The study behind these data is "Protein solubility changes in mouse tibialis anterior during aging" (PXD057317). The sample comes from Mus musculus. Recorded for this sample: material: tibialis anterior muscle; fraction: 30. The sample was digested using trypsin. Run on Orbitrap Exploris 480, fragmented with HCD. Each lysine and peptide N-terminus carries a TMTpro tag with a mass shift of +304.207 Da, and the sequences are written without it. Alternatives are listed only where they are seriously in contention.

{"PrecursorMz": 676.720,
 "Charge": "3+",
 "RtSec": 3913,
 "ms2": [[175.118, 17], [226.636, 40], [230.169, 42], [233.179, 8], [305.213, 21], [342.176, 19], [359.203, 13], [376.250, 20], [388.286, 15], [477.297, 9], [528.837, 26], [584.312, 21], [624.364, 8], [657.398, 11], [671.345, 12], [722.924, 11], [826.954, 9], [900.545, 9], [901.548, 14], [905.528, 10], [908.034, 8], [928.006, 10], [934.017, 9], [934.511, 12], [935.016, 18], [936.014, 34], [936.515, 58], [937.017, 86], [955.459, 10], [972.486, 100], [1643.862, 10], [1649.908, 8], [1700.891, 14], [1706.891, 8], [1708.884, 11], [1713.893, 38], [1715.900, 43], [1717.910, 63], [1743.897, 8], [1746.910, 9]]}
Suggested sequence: ATFKPGFSPQPSR
Estimated confidence: firm, 99%
Cleavages seen: 8 of 12
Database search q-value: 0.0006
Protein: Protein phosphatase 1 regulatory subunit 3A (Ppp1r3a, Q99MR9)
Species: Mus musculus
Interpreted peaks:
* 175.118 = y1
* 359.203 = y3
* 584.312 = y5
* 671.345 = y6
* 972.486 = y9
* 826.954 = y12++
* 376.250 = b1
* 477.297 = b2
* 624.364 = b3
* 528.837 = b4++
* 722.924 = b8++
* 342.176 = y3-NH3
* 955.459 = y9-NH3
* 305.213 = cleaved tag